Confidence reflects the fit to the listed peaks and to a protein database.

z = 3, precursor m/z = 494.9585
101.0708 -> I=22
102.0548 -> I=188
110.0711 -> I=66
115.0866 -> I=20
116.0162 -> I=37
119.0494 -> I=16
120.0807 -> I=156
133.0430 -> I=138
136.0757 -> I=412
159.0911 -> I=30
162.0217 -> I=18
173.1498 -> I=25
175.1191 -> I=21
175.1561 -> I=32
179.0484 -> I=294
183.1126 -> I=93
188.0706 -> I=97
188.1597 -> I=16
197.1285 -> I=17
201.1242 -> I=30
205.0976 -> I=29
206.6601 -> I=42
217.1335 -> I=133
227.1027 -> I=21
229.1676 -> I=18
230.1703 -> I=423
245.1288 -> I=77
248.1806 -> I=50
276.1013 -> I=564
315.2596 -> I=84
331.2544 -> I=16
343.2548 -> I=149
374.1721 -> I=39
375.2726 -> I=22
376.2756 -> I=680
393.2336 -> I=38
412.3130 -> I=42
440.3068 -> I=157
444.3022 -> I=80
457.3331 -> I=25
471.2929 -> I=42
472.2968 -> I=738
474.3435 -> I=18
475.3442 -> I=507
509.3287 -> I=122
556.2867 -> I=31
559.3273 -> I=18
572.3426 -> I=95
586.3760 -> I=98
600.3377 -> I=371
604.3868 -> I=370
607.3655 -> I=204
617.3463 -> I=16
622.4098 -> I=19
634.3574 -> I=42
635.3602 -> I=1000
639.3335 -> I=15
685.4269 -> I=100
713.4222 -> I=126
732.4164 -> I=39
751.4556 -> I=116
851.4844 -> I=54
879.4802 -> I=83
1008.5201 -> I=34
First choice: (tmt)-IEYPFEVK(tmt)
How sure: 99%
Other possibilities: none found
Precursor error: +0.1 ppm
Explained intensity: 66%
Stretches of unproven order: none
Ions assigned:
immonium E: 102.0548
immonium F: 120.0807
immonium Y: 136.0757
PF-CO internal: 217.1335
tag ion: 230.1703
PF internal: 245.1288
a1: 315.2596
b1: 343.2548
PFE internal: 374.1721
y1: 376.2756
a2: 444.3022
y2-H2O: 457.3331
b2: 472.2968
y2: 475.3442
y3-H2O: 586.3760
y3: 604.3868
a3: 607.3655
b3-H2O: 617.3463
b3: 635.3602
b4: 732.4164
y4: 751.4556
a5: 851.4844
b5: 879.4802
b6: 1008.5201

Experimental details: The sample was taken from Canis lupus. Sample conditions: material: serum. Digestion was done with trypsin. The instrument used was Q Exactive.